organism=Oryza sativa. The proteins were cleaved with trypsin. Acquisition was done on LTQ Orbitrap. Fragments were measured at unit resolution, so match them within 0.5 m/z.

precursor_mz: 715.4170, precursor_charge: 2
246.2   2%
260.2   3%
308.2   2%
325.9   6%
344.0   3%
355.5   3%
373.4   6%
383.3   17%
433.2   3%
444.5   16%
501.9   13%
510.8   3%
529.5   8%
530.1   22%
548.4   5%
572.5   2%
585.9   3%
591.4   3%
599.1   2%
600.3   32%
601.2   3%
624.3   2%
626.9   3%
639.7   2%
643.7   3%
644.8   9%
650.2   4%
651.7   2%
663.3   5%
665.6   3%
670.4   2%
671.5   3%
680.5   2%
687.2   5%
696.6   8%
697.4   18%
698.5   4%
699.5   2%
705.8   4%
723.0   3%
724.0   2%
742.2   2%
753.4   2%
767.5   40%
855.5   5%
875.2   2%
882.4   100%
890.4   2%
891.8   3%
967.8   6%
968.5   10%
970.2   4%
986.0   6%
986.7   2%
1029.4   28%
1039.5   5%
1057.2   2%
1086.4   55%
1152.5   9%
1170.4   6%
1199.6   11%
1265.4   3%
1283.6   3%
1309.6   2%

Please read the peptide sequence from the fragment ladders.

Precursor neutral mass is 1428.819 Da (m/z 715.4170, charge state 2+).

From a start of water plus a proton (19.018), the y ions read from the C-terminal end:
y2 260.2: +241.2 = possibly K/Q + L/I (order not shown)
y3 373.4: +113.2 = L/I
y4 444.5: +71.1 = A
y6 670.4: +225.9 = possibly E + P, or L/I + L/I (order not shown)
y7 767.5: +97.1 = P
y8 882.4: +114.9 = D
y9 1029.4: +147.0 = F
y10 1086.4: +57.0 = G
y11 1199.6: +113.2 = L/I
Intact peptide (MH+) less the final y ion: 230.2 = possibly D + D, or E + T, or M + V (order not shown)

b ladder (N-terminus first), start = proton (1.007):
b 344.0: +343.0 = a gap, not read here
b 548.4: +204.4 = possibly F + G, or G + M(+15.99) (order not shown)
b 663.3: +114.9 = D
b 1170.4: +507.1 = a gap, not read here
The whole peptide (MH+ - H2O) lies 241.4 above the last b ion, matching possibly K/Q + L/I (order not shown)

Combined: <230.2>LGFDP<225.9>AL<241.2>. These steps give only the mass of each gap. L stands for leucine or isoleucine, which have the same mass.

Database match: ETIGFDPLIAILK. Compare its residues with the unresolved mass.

ET accounts for the 230.2 gap (calc. 230.090).
LI accounts for the 225.9 gap (calc. 226.168).
LK accounts for the 241.2 gap (calc. 241.179).
Calculated mass 1428.823 Da; observed 1428.819 Da.

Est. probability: 99%
Explained peaks:
260.2 → y2
344.0 → b3
373.4 → y3
383.3 → b4-H2O
444.5 → y4
530.1 → b5-H2O
548.4 → b5
600.3 → y11++
663.3 → b6
670.4 → y6
742.2 → b7-H2O
767.5 → y7
855.5 → b8-H2O
882.4 → y8
968.5 → b9-H2O
1029.4 → y9
1039.5 → b10-H2O
1086.4 → y10
1152.5 → b11-H2O
1170.4 → b11
1199.6 → y11